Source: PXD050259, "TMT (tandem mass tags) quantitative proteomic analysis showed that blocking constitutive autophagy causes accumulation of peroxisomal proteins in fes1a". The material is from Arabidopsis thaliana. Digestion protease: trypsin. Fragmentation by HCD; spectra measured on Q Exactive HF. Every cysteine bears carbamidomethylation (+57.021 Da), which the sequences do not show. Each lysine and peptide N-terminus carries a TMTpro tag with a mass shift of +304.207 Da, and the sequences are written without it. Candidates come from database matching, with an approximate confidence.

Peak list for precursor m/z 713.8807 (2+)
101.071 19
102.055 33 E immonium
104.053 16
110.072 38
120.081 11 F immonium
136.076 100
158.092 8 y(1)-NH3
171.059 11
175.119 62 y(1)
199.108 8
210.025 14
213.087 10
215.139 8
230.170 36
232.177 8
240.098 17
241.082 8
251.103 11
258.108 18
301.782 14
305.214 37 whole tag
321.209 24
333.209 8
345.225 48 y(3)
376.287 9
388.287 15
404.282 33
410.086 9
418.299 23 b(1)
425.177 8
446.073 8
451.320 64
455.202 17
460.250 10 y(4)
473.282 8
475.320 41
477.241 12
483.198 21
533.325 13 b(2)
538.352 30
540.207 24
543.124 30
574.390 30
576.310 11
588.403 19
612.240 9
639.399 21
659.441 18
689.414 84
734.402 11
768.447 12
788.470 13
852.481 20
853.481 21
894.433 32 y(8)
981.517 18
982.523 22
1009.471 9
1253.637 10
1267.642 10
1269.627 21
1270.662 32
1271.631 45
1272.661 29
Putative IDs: {"LDFSAEDAVR": 0.99}
Modified residues: only the fixed ones
Precursor mass error: +3.1 ppm
Matched intensity: 19%
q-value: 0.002
From protein: Uncharacterized protein (At2g25605, A0A178VXZ8)
Precursor neutral mass: 1425.747 Da
Stretches of unproven order: F3-E6, A8-V9